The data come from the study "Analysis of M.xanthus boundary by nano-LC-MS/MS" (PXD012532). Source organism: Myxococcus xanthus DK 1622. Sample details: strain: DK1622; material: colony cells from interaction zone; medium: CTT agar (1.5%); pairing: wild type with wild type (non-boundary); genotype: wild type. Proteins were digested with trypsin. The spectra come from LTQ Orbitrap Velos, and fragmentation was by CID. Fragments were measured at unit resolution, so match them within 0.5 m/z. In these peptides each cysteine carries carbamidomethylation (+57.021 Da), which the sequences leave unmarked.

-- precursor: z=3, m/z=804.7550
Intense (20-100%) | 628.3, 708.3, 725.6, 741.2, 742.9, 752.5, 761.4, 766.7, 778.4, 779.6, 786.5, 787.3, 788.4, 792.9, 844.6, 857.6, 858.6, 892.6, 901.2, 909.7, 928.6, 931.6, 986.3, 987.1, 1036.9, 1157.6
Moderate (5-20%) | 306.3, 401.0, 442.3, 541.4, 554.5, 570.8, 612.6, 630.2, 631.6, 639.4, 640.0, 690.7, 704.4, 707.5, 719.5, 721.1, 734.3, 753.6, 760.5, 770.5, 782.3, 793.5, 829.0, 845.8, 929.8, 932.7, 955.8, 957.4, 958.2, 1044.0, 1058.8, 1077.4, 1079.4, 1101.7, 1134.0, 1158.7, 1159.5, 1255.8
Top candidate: NPETGLLALPEPTEAGPAQMLIK with a sodium ion in place of a proton (+21.982 Da); the site is not settled [90%]
Species: Myxococcus xanthus
Fragment annotation: 1036.9: y(20)(2+); 844.6: y(16)(2+); 752.5: y(14)(2+); 901.2: y(17)(2+); 986.3: y(19)(2+); 857.6: y(8); 628.3: y(12)(2+) or b(12)(2+); 928.6: y(9); 778.4: b(15)(2+); 725.6: b(7); 909.7: b(9); 1157.6: b(11); 742.9: b(14)(2+); 858.6: y(8) M+1; 957.4: y(18)(2+); 1255.8: y(12); 1077.4: b(21)(2+); 442.3: b(4); 1134.0: b(22)(2+); 401.0: y(7)(2+)